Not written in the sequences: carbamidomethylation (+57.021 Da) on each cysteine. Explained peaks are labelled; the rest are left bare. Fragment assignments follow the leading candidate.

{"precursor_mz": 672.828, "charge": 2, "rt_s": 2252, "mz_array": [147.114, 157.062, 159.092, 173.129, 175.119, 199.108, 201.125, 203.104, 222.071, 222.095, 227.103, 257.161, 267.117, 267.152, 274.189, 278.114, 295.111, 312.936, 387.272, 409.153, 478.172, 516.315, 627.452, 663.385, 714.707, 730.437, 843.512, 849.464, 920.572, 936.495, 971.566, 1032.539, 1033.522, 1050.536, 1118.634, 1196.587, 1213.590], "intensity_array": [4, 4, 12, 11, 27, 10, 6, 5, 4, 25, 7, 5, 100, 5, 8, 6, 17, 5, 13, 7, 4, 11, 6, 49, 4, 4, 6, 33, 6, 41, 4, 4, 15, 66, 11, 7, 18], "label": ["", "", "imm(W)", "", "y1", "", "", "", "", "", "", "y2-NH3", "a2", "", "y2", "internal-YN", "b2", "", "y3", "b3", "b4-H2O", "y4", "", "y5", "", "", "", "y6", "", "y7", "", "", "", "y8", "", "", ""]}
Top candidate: MYNSWFEIVR [high]
Molecular formula: C63H89N15O16S; Backbone bonds with an ion: 8 of 9; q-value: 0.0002; Neutral mass: 1343.641 Da

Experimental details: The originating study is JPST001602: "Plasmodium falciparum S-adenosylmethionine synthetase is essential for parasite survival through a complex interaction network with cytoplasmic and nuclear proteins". The sample: organism: Plasmodium falciparum; strain: NF54; extract: streptavidin pull-down of biotinylated proteins; method: nanoLC-MS/MS Orbitrap Exploris 480 DDA positive mode. Proteolytic enzyme: trypsin. Precursor fragmentation: HCD.